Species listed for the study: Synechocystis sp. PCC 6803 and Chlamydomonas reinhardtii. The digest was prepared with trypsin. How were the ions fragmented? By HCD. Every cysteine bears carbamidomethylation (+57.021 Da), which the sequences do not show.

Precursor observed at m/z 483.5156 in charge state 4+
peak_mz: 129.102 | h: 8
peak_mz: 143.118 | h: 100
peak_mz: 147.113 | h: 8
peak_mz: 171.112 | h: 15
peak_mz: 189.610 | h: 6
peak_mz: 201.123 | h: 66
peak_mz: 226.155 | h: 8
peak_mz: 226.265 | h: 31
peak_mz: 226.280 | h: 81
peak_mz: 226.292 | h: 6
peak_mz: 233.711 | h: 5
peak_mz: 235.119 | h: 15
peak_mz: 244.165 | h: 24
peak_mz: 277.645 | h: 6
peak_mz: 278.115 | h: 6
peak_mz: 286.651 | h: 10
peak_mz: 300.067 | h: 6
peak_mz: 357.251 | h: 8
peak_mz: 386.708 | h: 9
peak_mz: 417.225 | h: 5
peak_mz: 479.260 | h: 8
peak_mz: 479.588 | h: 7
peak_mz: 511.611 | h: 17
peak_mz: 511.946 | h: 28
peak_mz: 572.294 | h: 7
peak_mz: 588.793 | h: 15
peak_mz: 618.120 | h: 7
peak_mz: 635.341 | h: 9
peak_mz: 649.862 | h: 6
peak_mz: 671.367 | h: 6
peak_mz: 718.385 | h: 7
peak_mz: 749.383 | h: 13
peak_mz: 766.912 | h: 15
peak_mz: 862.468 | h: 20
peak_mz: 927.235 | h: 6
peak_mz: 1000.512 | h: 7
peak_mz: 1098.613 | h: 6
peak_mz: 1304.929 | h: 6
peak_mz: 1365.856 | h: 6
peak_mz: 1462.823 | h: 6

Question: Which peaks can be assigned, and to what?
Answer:
y1: 147.113
y2: 244.165
y3: 357.251
y5: 635.341
y6: 749.383
y7: 862.468
y11^2+: 649.862
y12^2+: 718.385
y12^3+: 479.260
y13^2+: 766.912
y13^3+: 511.611
b2: 171.112
b8^2+: 417.225
y1-H2O: 129.102
y2-H2O: 226.155
a2: 143.118
VT internal: 201.123
PH internal: 235.119
NY internal: 278.115
PHVTH internal: 572.294
PHVTHV internal: 671.367
y13^3+ M+1: 511.946

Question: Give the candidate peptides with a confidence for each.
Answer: GLDIPHVTHVINYDLPK
Confidence: 99%

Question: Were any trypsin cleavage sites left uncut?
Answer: No site was missed.

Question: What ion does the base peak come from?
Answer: m/z 143.118 is assigned as a2, that is, the first 2 residues (GL), charge 1+, minus CO.